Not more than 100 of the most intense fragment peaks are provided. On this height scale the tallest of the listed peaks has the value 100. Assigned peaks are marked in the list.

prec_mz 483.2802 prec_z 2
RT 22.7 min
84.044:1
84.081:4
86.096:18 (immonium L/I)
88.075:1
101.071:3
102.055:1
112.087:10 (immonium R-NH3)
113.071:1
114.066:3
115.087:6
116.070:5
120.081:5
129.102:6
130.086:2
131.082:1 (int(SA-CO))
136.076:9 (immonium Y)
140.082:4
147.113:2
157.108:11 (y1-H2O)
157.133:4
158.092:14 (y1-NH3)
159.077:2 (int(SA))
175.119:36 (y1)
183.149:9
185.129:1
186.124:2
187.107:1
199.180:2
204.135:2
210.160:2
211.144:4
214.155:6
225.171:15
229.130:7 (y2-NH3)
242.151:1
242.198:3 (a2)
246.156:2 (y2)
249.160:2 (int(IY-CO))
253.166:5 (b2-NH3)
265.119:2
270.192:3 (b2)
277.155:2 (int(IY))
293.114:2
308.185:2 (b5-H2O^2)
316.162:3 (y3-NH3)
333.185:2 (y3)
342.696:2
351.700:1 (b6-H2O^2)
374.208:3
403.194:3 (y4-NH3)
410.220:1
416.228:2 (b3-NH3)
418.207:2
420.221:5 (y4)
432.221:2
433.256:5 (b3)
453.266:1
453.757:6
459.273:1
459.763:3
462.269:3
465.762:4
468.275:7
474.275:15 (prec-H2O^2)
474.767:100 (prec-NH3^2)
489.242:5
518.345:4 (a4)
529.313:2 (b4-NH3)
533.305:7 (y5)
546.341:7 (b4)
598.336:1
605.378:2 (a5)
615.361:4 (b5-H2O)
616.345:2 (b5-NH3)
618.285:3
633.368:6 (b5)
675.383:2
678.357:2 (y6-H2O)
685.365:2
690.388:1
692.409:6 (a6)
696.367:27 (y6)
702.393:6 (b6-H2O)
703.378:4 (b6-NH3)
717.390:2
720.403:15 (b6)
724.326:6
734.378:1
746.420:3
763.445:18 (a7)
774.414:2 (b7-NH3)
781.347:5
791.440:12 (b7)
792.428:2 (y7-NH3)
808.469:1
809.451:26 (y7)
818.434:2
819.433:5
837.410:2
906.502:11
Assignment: RIYLSSAR
P(correct): 0.99
PTMs: none; Molecular formula: C42H72N14O12; Calculated monoisotopic mass: 964.5454 Da; Precursor mass error: +0.4 ppm; Measured neutral mass: 964.546 Da; Residues whose order the peaks leave open: none

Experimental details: The sample was prepared from Mus musculus. Sample conditions: material: keratinocytes; genotype: Cre-inducible TurboID-MAP3K1 transgenic. Protease for the digest: trypsin. Instrument and fragmentation method: Orbitrap Eclipse, HCD.